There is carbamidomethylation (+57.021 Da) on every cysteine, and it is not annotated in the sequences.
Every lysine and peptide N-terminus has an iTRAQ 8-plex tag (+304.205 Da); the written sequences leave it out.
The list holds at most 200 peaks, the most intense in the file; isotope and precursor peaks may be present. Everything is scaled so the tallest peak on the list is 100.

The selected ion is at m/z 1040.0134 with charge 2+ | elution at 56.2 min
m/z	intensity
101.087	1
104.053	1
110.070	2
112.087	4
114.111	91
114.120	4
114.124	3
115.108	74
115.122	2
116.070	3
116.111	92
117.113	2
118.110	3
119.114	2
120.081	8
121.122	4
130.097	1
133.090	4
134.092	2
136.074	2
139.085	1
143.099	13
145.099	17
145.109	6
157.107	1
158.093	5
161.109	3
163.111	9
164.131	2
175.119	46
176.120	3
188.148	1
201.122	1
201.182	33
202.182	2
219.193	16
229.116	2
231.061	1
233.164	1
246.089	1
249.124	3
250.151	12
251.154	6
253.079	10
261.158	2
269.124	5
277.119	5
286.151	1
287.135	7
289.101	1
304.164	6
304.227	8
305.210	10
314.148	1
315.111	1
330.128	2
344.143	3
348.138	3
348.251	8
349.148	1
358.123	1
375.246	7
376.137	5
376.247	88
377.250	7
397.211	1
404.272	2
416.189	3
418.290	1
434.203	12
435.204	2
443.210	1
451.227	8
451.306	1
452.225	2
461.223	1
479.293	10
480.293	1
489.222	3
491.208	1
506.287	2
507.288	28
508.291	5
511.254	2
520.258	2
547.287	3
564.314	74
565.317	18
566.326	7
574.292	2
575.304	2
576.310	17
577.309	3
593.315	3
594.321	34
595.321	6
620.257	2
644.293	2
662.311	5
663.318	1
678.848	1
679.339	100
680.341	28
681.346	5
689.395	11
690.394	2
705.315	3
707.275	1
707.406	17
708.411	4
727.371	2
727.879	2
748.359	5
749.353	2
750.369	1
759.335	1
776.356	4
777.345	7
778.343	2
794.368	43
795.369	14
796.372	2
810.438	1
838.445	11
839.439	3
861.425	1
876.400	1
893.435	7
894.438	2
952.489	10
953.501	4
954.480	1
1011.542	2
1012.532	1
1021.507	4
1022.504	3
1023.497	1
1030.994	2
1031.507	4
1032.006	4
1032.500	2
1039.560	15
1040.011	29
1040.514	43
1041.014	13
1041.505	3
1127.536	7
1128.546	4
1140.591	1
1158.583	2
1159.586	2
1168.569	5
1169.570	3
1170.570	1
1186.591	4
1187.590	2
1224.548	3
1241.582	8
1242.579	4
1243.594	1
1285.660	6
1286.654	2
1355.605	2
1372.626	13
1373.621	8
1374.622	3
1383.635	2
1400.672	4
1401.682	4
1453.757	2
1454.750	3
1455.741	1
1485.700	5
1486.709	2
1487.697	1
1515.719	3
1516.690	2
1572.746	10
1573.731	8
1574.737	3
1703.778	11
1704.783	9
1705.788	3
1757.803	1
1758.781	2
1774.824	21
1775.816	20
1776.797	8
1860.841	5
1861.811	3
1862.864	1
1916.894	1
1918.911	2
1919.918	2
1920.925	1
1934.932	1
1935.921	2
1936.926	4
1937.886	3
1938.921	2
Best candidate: AMSIMNSFVN[Deamidated]DIFER (confident, 99%)
PTMs: deamidation on N10; Molecular formula: C84[13C]7H143N22[15N]O28S2; Monoisotopic mass: 2078.0120 Da; Error: +0.1 ppm; Share of listed intensity explained: 75%; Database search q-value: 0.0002
Fragment annotation:
- Imm-M, 104.053
- Imm-R-NH3, 112.087
- reporter, 114.111
- reporter, 114.120
- reporter, 115.108
- reporter, 115.122
- reporter, 116.111
- reporter, 117.113
- reporter, 118.110
- reporter, 119.114
- reporter, 121.122
- y1-H2O, 157.107
- y1-NH3, 158.093
- y1, 175.119
- internal-SI, 201.122
- internal-DI, 229.116
- internal-N[Deamidated]D, 231.061
- internal-IF-CO, 233.164
- internal-MN, 246.089
- internal-FE-CO, 249.124
- internal-IF, 261.158
- internal-FE, 277.119
- y2-H2O, 286.151
- y2-NH3, 287.135
- y2, 304.164
- internal-VN[Deamidated]D, 330.128
- internal-N[Deamidated]DI, 344.143
- a1, 348.251
- internal-NSF, 349.148
- b1, 376.247
- b1 isotope, 377.250
- y3-NH3, 434.203
- y3-NH3 isotope, 435.204
- y3, 451.227
- a2, 479.293
- a2 isotope, 480.293
- b2, 507.288
- b2 isotope, 508.291
- y4-NH3, 547.287
- y4, 564.314
- y4 isotope, 565.317
- b3-H2O, 576.310
- b3-H2O isotope, 577.309
- b3, 594.321
- b3 isotope, 595.321
- y5-NH3, 662.311
- y5-NH3 isotope, 663.318
- y5, 679.339
- y5 isotope, 680.341
- y5 2nd isotope, 681.346
- b4-H2O, 689.395
- b4-H2O isotope, 690.394
- b4, 707.406
- b4 isotope, 708.411
- y6-H2O, 776.356
- y6-NH3, 777.345
- y6-NH3 isotope, 778.343
- y6, 794.368
- y6 isotope, 795.369
- y6 2nd isotope, 796.372
- b5, 838.445
- y7-NH3, 876.400
- y7, 893.435
- y7 isotope, 894.438
- b6, 952.489
- b6 isotope, 953.501
- b7-H2O, 1021.507
- b7-H2O isotope, 1022.504
- precursor-NH3^2+, 1031.507
- precursor-NH3^2+ isotope, 1032.006
- precursor-NH3^2+ 2nd isotope, 1032.500
- precursor^2+, 1040.011
- precursor^2+ isotope, 1040.514
- precursor^2+ 2nd isotope, 1041.014
- y9, 1127.536
- y9 isotope, 1128.546
- b8-H2O, 1168.569
- b8-H2O isotope, 1169.570
- b8-H2O 2nd isotope, 1170.570
- b8, 1186.591
- b8 isotope, 1187.590
- y10-NH3, 1224.548
- y10, 1241.582
- y10 isotope, 1242.579
- b9, 1285.660
- b9 isotope, 1286.654
- y11-NH3, 1355.605
- y11, 1372.626
- y11 isotope, 1373.621
- y11 2nd isotope, 1374.622
- b10, 1400.672
- b10 isotope, 1401.682
- y12, 1485.700
- y12 isotope, 1486.709
- b11, 1515.719
- y13, 1572.746
- y14, 1703.778
- y14 isotope, 1704.783
- y14 2nd isotope, 1705.788

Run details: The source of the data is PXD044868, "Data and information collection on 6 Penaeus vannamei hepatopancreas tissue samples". The sample material stems from Penaeus vannamei. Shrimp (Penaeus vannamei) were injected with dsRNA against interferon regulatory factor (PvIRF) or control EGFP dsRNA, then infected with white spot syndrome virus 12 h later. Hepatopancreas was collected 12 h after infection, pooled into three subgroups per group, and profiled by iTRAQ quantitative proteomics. The sample: material: hepatopancreas; treatment: white spot syndrome virus infection; time: 12 h post infection. Protein digestion was performed with trypsin. Recorded on Q Exactive HF.